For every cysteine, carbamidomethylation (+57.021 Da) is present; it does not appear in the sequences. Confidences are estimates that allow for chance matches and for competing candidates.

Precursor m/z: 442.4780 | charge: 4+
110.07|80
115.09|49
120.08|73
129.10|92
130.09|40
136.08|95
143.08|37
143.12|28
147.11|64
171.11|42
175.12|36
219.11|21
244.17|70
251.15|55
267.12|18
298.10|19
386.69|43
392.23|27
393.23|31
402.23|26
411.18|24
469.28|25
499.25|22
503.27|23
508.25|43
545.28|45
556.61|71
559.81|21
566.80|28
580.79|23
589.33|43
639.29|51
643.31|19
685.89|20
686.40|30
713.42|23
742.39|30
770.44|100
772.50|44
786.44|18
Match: VYRDDIGRNAVDAFR, 0.99
Elemental formula: C76H119N25O24; Error: -1.7 ppm; Bond coverage: 8 of 14; Observed mass: 1765.883 Da; Residues whose order the peaks leave open: Y2-D5, G7-N9, A13-F14
Peak identities: {"120.08": "imm F", "136.08": "imm Y", "175.12": "y1", "393.23": "y3", "503.27": "y9++", "508.25": "y4", "545.28": "b9++", "556.61": "y14+++", "559.81": "y10++", "580.79": "b10++"}

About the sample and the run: Organisms in this study: Homo sapiens and Mus musculus. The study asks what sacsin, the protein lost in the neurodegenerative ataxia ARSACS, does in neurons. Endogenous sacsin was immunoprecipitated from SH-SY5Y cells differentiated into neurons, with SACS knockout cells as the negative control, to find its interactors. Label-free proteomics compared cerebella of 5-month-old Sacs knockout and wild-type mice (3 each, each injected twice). Experimental condition: strain: C57BL/6; material: cerebellum; genotype: wild type; extract: whole tissue lysate (8 M urea); method: Orbitrap Exploris 480. The proteins underwent trypsin digestion. Fragmentation by HCD.